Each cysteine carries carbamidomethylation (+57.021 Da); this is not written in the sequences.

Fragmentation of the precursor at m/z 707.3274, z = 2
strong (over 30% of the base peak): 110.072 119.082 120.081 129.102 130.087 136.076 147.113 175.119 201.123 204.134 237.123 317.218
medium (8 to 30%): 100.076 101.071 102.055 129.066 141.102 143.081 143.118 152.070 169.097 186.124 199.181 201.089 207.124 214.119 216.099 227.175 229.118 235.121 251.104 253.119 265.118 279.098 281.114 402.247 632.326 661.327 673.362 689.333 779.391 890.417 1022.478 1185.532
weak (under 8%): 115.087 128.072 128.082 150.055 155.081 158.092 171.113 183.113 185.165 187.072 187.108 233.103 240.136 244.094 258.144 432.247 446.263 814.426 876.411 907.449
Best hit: DIYDQFGEEGLK [95%]
Precursor mass error: -4.0 ppm
Explained intensity: 47%
Bond coverage: 8 of 11
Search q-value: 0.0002
Protein's organism: Taeniopygia guttata
Order taken from the database: D1-I2, G7-E8, G10-L11
Explained peaks: imm(Q) (101.071), imm(E) (102.055), imm(F) (120.081), y1-H2O+ (129.102), y1-NH3+ (130.087), imm(Y) (136.076), y1+ (147.113), a2+ (201.123), b2+ (229.118), y3+ (317.218), y4+ (446.263), y6+ (632.326), y7+ (779.391), y8-NH3+ (890.417), y8+ (907.449), y9+ (1022.478), y10+ (1185.532)

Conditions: This sample is of Taeniopygia guttata origin. Experimental condition: run type: fraction series; extract: RIPA buffer protein extract, SDS-PAGE in-gel tryptic digest. Peptides were produced with trypsin as the protease. Instrument and fragmentation method: Q Exactive, HCD.